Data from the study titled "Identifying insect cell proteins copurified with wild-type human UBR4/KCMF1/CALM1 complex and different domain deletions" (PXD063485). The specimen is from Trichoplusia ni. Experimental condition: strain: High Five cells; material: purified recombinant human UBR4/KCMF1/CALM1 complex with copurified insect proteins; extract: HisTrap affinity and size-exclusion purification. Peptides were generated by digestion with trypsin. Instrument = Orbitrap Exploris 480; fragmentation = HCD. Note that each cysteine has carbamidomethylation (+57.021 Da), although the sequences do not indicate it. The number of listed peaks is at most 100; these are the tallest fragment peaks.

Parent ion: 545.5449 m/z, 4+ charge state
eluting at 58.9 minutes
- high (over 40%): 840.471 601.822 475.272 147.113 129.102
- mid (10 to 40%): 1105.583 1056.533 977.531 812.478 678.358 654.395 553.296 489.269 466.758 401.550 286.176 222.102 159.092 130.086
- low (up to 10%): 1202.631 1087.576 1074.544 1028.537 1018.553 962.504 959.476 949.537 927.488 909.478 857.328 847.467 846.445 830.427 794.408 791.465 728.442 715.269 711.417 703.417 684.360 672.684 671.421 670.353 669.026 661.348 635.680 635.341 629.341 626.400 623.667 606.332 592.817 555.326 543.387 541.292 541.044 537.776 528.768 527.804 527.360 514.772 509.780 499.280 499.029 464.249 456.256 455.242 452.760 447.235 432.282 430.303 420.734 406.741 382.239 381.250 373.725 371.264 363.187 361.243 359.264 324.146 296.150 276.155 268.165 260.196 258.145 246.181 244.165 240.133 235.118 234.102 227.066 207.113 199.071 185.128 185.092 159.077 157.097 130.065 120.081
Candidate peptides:
* GEIRVVWHPSGTERVISEK | 0.99
Chemical formula: C96H155N29O29; Theoretical neutral mass: 2178.1546 Da; Error: -1.9 ppm; Share of listed intensity explained: 63%; Source protein: (E3-independent) E2 ubiquitin-conjugating enzyme (LOC113508721, A0A7E5X590); Taxon: Trichoplusia ni
Peaks accounted for: y1-H2O 129.10; y1-NH3 130.09; y1 147.11; int(PS-CO) 157.10; a2 159.08; immonium W 159.09; int(PS) 185.09; int(HP) 235.12; y2-H2O 258.15; y2 276.16; int(WH-CO) 296.15; int(WH) 324.15; y3 363.19; y11^3 401.55; y12^3 447.24; b4 456.26; b8^2 489.27; y17^4 499.03; y17^4+i 499.28; y9^2 509.78; prec-H2O^4 541.04; prec-NH3^4 541.29; y10^2 553.30; b5 555.33; y11-H2O^2 592.82; y11^2 601.82; b16^3 606.33; a6 626.40; b17^3 635.34; b17^3+i 635.68; b6 654.40; y12-H2O^2 661.35; y12^2 670.35; b18^3 678.36; b14-NH3^2 794.41; a7 812.48; b7 840.47; a8 949.54; b8 977.53; y9 1018.55; y10-H2O 1087.58; y10 1105.58; y11 1202.63